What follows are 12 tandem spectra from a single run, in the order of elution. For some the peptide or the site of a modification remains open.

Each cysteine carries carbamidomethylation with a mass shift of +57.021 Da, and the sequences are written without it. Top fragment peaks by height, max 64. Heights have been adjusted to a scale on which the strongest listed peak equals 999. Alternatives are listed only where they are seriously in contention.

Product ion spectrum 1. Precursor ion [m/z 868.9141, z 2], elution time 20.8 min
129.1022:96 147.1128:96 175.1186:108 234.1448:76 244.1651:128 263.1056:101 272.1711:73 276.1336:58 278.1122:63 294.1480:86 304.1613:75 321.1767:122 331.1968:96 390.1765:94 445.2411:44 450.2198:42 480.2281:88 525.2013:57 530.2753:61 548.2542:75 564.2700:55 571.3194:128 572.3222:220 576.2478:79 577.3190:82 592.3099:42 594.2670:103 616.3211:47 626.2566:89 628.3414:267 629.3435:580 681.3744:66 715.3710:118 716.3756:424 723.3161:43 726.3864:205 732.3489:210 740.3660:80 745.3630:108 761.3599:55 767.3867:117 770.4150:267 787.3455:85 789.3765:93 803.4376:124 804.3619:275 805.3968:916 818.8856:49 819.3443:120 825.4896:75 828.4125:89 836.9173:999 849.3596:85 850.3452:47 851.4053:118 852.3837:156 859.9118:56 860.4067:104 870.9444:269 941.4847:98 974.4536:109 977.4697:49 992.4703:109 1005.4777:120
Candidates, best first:
  RM[+15.9949]QALEPYPANESSK (prob. 90%)
Cleavages seen: 8 of 14
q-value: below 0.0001
Source protein: mRNA cap guanine-N(7) methyltransferase (RNMT, O43148)
Species: Homo sapiens
Peak annotations: 147.1128 y1+ | 234.1448 y2+ | 321.1767 y3+ | 450.2198 y4+ | 564.2700 y5+ | 732.3489 y7+ | 992.4703 y9+ | 616.3211 b5+ | 745.3630 b6+ | 1005.4777 b8+ | 129.1022 y1-H2O+ | 974.4536 y9-H2O+ | 941.4847 b8-CH4SO+ | 787.3455 b14-NH3++ | 836.9173 parent-CH4SO++ | 859.9118 parent-H2O++ | 860.4067 parent-NH3++

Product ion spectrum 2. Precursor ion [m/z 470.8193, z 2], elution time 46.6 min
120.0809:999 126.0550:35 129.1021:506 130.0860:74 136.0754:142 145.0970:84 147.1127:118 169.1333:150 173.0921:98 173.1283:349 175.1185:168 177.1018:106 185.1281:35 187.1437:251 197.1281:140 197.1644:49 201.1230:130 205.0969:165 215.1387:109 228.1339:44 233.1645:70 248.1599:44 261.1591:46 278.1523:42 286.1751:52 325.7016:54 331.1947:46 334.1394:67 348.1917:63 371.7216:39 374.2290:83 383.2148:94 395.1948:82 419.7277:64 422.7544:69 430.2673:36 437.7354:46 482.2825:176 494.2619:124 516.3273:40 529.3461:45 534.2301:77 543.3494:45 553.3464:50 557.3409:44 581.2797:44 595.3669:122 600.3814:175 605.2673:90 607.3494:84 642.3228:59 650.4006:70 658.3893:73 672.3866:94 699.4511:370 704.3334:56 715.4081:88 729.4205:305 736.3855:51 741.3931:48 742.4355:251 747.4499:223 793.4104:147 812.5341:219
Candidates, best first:
  KLVALQLR (prob. 90%)
Cleavages seen: 5 of 7
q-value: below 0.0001
Source protein: Proteasome assembly chaperone 2 (PSMG2, Q969U7)
Species: Homo sapiens
Peak annotations: 175.1185 y1+ | 529.3461 y4+ | 600.3814 y5+ | 699.4511 y6+ | 812.5341 y7+
Another precursor seems to contribute: FGELVM[+15.9949]TK, charge 2, m/z 470.74; its peaks: 147.1127 y1+ | 205.0969 b2+ | 248.1599 y2+ | 334.1394 b3+ | 395.1948 y3+ | 494.2619 y4+ | 607.3494 y5+ | 736.3855 y6+ | 793.4104 y7+

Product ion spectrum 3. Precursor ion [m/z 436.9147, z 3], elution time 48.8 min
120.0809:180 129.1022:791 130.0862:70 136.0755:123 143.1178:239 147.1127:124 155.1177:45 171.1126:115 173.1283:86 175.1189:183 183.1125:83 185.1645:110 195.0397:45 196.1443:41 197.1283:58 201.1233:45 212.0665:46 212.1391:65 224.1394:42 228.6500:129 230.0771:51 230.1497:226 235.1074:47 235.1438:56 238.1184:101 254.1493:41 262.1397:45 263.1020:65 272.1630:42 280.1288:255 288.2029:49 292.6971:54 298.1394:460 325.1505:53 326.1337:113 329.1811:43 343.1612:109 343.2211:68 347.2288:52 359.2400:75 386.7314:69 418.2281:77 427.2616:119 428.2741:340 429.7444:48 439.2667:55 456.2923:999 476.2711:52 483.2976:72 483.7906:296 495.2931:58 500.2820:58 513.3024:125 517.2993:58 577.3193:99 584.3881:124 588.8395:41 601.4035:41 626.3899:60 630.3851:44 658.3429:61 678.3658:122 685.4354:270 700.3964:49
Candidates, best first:
  QAIINAAASQPPK (prob. 55%)
  PVGQLADRPEVK (prob. 10%)
Different peptides fit this precursor.
Peak annotations under the best match: 147.1127 y1+ | 171.1126 y3++ | 235.1438 y4++ | 129.1022 y1-H2O+ | 130.0862 y1-NH3+

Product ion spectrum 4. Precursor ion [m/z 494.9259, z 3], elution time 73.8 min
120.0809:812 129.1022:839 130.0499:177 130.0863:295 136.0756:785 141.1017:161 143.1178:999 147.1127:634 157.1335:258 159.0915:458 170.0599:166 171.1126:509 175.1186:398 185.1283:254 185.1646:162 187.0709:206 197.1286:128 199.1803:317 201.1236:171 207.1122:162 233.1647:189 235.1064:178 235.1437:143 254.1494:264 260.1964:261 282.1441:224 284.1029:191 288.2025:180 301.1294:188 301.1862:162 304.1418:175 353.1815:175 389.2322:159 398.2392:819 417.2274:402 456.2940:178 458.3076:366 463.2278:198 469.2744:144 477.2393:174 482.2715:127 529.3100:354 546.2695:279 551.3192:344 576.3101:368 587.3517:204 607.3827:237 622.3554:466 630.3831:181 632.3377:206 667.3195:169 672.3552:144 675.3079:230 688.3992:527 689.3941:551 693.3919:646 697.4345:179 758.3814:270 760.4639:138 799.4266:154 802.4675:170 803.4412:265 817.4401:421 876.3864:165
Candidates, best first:
  RM[+15.9949]LEESNLSFLK (prob. 99%)
Cleavages seen: 7 of 11
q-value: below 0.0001
Source protein: Caspase-8 (CASP8, Q14790)
Species: Homo sapiens
Peak annotations: 147.1127 y1+ | 260.1964 y2+ | 607.3827 y5+ | 304.1418 b2+ | 417.2274 b3+ | 546.2695 b4+ | 675.3079 b5+ | 876.3864 b7+ | 129.1022 y1-H2O+ | 130.0863 y1-NH3+ | 482.2715 b4-CH4SO+ | 389.2322 a3+ | 120.0809 F immonium

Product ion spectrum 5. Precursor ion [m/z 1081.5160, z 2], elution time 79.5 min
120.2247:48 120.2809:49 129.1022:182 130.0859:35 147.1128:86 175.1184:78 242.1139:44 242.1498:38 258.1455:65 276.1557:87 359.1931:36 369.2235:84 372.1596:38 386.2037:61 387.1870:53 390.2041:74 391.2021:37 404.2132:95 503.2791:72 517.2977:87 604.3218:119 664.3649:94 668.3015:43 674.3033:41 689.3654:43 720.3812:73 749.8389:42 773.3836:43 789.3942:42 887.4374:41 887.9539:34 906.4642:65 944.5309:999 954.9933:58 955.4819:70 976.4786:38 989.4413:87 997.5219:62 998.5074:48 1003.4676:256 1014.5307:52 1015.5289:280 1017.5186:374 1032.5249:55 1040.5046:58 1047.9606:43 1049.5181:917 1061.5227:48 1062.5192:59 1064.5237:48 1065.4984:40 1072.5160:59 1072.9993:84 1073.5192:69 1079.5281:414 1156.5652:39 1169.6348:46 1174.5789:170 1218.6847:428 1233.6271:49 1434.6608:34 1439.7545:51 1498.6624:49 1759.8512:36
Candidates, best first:
  RQAFTPSSTM[+15.9949]M[+15.9949]EVFLQEK (prob. 99%)
Cleavages seen: 9 of 17
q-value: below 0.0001
Source protein: Ubiquitin-associated protein 2-like (UBAP2L, Q14157)
Species: Homo sapiens
Peak annotations: 147.1128 y1+ | 276.1557 y2+ | 404.2132 y3+ | 517.2977 y4+ | 664.3649 y5+ | 1003.4676 y17++ | 503.2791 b4+ | 604.3218 b5+ | 976.4786 b9+ | 1498.6624 b13+ | 749.8389 b13++ | 129.1022 y1-H2O+ | 130.0859 y1-NH3+ | 258.1455 y2-H2O+ | 386.2037 y3-H2O+ | 387.1870 y3-NH3+ | 1434.6608 b13-CH4SO+ | 1049.5181 parent-CH4SO++ | 1072.5160 parent-H2O++ | 1072.9993 parent-NH3++

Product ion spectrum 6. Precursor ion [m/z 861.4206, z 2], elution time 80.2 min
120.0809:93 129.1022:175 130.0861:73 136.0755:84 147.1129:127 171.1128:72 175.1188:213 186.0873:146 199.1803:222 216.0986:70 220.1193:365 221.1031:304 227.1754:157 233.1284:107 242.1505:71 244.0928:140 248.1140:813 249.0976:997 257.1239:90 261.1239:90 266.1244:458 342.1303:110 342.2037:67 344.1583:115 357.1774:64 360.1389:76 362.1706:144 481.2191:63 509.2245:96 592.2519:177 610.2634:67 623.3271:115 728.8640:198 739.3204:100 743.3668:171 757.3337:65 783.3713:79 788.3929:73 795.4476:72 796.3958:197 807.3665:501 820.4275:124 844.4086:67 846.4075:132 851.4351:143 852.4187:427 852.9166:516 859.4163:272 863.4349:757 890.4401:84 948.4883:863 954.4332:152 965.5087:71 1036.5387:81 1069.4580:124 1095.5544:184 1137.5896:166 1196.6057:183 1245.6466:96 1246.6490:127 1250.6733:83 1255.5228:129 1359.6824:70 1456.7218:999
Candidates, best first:
  QHPYTFPGGSGTVFAR (prob. 90%)
Cleavages seen: 6 of 15
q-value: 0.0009
Source protein: Polypeptide N-acetylgalactosaminyltransferase 2 (GALNT2, Q10471)
Species: Homo sapiens
Peak annotations: 175.1188 y1+ | 851.4351 y9+ | 948.4883 y10+ | 1095.5544 y11+ | 1196.6057 y12+ | 1456.7218 y14+ | 728.8640 y14++ | 266.1244 b2+ | 788.3929 y15-H2O++ | 248.1140 b2-H2O+ | 249.0976 b2-NH3+ | 610.2634 b5-NH3+ | 757.3337 b6-NH3+ | 852.4187 parent-H2O++ | 852.9166 parent-NH3++ | 233.1284 internal PY-CO | 261.1239 internal PY | 344.1583 internal PYT-H2O | 362.1706 internal PYT | 120.0809 F immonium | 136.0755 Y immonium

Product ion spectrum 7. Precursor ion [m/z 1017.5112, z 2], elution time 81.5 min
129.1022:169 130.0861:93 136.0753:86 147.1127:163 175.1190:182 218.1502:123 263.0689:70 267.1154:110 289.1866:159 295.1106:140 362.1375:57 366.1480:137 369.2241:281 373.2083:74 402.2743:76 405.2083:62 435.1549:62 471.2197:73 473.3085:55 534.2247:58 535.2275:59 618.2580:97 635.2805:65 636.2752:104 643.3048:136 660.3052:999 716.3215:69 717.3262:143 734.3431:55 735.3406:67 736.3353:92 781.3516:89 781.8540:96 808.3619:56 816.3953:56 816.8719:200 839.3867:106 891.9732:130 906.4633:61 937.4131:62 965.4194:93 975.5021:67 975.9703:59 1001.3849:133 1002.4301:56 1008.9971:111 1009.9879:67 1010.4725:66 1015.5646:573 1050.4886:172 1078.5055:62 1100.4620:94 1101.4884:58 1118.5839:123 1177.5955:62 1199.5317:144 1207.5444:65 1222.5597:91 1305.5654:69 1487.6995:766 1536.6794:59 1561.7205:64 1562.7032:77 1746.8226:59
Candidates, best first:
  NYLWREENAEQQALAAK (prob. 90%)
Cleavages seen: 6 of 16
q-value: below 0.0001
Source protein: Structural maintenance of chromosomes protein 3 (SMC3, Q9UQE7)
Species: Homo sapiens
Peak annotations: 147.1127 y1+ | 218.1502 y2+ | 289.1866 y3+ | 402.2743 y4+ | 473.3085 y5+ | 717.3262 b11++ | 1561.7205 b12+ | 781.3516 b12++ | 816.8719 b13++ | 129.1022 y1-H2O+ | 130.0861 y1-NH3+ | 808.3619 b13-NH3++ | 1008.9971 parent-NH3++ | 136.0753 Y immonium | 781.8540 b12++ 13C

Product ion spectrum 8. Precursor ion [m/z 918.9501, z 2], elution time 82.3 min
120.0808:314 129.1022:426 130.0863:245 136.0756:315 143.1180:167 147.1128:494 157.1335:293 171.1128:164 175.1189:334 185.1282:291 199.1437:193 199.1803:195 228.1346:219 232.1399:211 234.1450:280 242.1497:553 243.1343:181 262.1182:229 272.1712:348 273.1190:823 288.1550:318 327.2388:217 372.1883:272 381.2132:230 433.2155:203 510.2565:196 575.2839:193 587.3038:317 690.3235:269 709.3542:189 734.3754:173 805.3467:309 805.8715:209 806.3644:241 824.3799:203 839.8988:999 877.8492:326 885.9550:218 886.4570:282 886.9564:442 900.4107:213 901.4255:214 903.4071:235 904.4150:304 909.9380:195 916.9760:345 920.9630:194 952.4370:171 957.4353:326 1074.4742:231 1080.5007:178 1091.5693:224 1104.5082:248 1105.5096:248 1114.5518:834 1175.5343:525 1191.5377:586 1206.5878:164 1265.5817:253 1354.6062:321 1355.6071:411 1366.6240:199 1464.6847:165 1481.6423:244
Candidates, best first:
  ALGLDTGQQQDAQEFSK isolated at M+1 (prob. 90%)
Cleavages seen: 13 of 16
Peak annotations: 147.1128 y1+ | 234.1450 y2+ | 381.2132 y3+ | 510.2565 y4+ | 709.3542 y6+ | 824.3799 y7+ | 952.4370 y8+ | 1080.5007 y9+ | 1265.5817 y11+ | 1366.6240 y12+ | 1481.6423 y13+ | 185.1282 b2+ | 242.1497 b3+ | 129.1022 y1-H2O+ | 130.0863 y1-NH3+ | 806.3644 y7-H2O+ | 1191.5377 y10-NH3+ | 157.1335 a2+ | 909.9380 parent-NH3++ | 120.0808 F immonium

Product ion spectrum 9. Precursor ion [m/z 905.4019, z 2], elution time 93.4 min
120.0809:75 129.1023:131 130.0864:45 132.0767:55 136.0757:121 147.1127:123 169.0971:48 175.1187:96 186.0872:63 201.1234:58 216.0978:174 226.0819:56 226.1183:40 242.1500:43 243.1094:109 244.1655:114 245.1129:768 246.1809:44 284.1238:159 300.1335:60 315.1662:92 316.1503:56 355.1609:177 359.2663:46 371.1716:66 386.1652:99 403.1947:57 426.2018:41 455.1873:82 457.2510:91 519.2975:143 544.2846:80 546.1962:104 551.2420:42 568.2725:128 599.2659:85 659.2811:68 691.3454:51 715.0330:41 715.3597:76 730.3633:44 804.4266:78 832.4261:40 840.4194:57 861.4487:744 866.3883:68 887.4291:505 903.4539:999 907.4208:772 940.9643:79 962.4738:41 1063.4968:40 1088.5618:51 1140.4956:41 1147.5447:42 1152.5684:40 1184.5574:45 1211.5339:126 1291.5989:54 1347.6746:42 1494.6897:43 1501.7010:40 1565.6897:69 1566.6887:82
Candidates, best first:
  KGCYWAM[+15.9949]VQAPADAPE (prob. 90%)
Cleavages seen: 4 of 15
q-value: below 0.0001
Source protein: Antigen peptide transporter 1 (TAP1, Q03518)
Species: Homo sapiens
Peak annotations: 245.1129 y2+ | 316.1503 y3+ | 599.2659 y6+ | 1140.4956 b9+ | 1211.5339 b10+ | 1565.6897 b14+ | 169.0971 b2-NH3+ | 136.0757 Y immonium | 1566.6887 b14+ 13C

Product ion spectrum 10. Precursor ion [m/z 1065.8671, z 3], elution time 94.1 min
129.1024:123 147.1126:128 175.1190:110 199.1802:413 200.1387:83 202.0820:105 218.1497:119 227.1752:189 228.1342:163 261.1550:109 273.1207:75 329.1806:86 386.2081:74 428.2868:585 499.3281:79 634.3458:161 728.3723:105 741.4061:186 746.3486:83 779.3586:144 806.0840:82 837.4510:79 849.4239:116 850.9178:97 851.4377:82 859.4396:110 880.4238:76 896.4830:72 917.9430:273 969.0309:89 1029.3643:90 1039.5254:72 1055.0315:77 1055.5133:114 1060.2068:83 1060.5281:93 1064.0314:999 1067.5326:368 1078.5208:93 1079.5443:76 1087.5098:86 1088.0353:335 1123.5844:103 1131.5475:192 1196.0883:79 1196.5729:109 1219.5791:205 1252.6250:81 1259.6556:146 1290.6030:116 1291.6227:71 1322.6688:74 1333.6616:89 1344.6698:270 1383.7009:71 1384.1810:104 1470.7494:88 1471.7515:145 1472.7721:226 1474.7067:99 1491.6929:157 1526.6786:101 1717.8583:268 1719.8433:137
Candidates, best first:
  LNTTTM[+15.9949]SNATANSSIRPIFGGTVYHSPVSR (prob. 60%)
Peak annotations: 175.1190 y1+ | 1123.5844 y21++ | 1259.6556 y24++ | 1383.7009 y26++ | 228.1342 b2+ | 329.1806 b3+ | 880.4238 b17-NH3++ | 1067.5326 b21-NH3++ | 200.1387 a2+ | 1060.2068 parent-NH3+++

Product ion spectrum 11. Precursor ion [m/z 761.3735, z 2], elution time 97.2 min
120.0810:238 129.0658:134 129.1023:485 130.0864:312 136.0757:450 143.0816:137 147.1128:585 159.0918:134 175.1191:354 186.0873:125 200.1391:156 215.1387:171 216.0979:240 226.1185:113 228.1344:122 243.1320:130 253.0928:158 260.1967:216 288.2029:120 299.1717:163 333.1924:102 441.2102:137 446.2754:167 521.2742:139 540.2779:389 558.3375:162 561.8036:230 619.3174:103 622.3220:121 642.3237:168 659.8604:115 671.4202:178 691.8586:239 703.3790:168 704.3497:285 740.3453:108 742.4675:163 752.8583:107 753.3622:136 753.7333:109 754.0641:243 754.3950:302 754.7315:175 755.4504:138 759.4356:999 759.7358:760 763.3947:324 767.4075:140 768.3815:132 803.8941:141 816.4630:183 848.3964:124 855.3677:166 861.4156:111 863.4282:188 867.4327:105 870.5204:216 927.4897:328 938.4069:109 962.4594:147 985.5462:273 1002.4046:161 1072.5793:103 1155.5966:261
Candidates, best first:
  TNSM[+15.9949]QQLEQWIK (prob. 99%)
Cleavages seen: 7 of 11
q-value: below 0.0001
Source protein: Pleckstrin homology domain-containing family A member 5 (PLEKHA5, Q9HAU0)
Species: Homo sapiens
Peak annotations: 147.1128 y1+ | 260.1967 y2+ | 446.2754 y3+ | 703.3790 y5+ | 816.4630 y6+ | 1072.5793 y8+ | 216.0979 b2+ | 129.1023 y1-H2O+ | 130.0864 y1-NH3+ | 927.4897 y7-NH3+ | 752.8583 parent-NH3++ | 159.0918 W immonium | 753.3622 parent-NH3++ 13C

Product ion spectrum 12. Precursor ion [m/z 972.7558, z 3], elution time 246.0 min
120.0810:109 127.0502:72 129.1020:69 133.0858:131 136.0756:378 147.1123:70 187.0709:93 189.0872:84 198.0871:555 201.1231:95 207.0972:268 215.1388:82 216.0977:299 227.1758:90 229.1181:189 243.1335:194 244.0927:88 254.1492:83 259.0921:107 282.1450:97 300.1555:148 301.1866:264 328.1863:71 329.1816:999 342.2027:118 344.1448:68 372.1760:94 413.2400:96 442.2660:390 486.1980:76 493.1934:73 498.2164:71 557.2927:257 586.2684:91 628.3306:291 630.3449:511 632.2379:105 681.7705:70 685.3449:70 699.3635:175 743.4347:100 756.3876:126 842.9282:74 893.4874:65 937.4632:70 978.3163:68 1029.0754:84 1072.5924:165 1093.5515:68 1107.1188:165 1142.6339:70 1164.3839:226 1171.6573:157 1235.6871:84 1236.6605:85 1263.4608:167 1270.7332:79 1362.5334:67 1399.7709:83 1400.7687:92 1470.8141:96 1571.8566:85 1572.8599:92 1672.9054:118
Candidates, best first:
  ENIM[+15.9949]DDDEGEVVEYVDDLLELEETS (prob. 90%)
Cleavages seen: 6 of 24
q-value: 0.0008
Source protein: Cartilage-associated protein (CRTAP, O75718)
Species: Homo sapiens
Peak annotations: 207.0972 y2+ | 244.0927 b2+ | 978.3163 b8+ | 1164.3839 b10+ | 1263.4608 b11+ | 1362.5334 b12+ | 189.0872 y2-H2O+ | 486.1980 b4-H2O+ | 216.0977 a2+ | 329.1816 a3+ | 328.1863 internal EVV | 342.2027 internal DLL | 344.1448 internal DDL | 372.1760 internal ELE | 493.1934 internal YVDD | 136.0756 Y immonium

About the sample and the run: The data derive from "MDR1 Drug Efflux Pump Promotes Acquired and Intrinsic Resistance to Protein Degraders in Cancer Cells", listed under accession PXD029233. This one is from Homo sapiens. enzyme=trypsin. Tandem mass spectra were obtained by HCD.